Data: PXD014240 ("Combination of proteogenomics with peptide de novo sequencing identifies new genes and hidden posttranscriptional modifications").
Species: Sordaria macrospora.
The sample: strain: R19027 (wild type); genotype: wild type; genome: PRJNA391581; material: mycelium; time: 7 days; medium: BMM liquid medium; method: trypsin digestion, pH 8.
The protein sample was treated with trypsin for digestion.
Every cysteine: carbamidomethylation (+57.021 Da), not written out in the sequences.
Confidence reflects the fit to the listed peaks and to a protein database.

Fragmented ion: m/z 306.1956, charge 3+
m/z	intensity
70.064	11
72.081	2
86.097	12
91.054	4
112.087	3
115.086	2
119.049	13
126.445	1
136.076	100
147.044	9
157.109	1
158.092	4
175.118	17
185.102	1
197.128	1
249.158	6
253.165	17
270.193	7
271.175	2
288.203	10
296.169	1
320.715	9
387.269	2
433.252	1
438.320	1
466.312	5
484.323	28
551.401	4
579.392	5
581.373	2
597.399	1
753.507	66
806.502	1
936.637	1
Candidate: YLRPVLR, 0.99
Mods: none
Error: -0.5 ppm
Bonds covered: 6 of 6
Source protein: Biotin carboxylase (SMACR_09567, A0A8S8ZG96)
Residues whose order the peaks leave open: none
Fragment matches:
70.064,imm(P)
72.081,imm(V)
86.097,imm(L/I)
112.087,imm(R-17)
136.076,imm(Y)
157.109,y1-18
158.092,y1-17
175.118,y1
197.128,int(PV)
249.158,a2
270.193,y2-18
271.175,y2-17
288.203,y2
320.715,y5^2
387.269,y3
433.252,b3
466.312,y4-18
484.323,y4
753.507,y6